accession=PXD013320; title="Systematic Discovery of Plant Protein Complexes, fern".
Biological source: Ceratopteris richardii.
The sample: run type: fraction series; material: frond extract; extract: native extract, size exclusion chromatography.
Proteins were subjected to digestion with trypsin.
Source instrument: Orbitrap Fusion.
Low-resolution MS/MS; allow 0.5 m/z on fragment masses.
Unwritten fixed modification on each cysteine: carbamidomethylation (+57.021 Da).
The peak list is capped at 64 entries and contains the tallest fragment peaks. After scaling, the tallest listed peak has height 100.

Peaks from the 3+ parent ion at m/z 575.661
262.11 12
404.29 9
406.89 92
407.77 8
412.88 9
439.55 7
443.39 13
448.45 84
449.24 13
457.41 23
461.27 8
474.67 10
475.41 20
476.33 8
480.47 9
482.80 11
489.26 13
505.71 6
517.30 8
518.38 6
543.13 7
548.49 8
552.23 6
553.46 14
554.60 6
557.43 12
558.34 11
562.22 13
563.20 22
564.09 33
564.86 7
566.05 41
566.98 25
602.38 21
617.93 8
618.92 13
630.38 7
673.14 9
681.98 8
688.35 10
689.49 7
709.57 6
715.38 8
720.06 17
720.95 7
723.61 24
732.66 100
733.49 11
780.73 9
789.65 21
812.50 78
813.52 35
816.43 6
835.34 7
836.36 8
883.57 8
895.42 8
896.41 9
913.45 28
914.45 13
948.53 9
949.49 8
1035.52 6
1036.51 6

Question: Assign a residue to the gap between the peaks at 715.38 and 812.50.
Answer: Gap 97.12: proline (P), residue mass 97.05.

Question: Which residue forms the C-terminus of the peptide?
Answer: Residue: lysine (K).

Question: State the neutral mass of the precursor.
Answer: Applying (m/z − 1.00728) × 3 yields 1723.961 Da.

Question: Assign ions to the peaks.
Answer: 489.26 = y5, 602.38 = y6 +L, 715.38 = y7 +I, 812.50 = y8 +P, 406.89 = y8²⁺, 883.57 = y9 +A, 617.93 = y12²⁺ +THL, 681.98 = y13²⁺ +Q, 732.66 = y14²⁺ +T, 789.65 = y15²⁺ +N, 262.11 = b2 +FN, 913.45 = b8, 457.41 = b8²⁺, 505.71 = b9²⁺ +P, 562.22 = b10²⁺ +I, 618.92 = b11²⁺ +L, 723.61 = y14-H2O²⁺, 895.42 = b8-H2O, 448.45 = b8-H2O²⁺, 553.46 = b10-H2O²⁺, 813.52 = y8 iso1, 914.45 = b8 iso1

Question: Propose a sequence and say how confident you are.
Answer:
1) FNTQTHLAPILATAVK (99%)

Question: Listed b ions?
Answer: b2, b8, b9, b10 and b11.

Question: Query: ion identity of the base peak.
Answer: It is y14²⁺ at m/z 732.66: the last 14 residues (TQTHLAPILATAVK), charge 2+.

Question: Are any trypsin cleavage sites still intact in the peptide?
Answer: None present.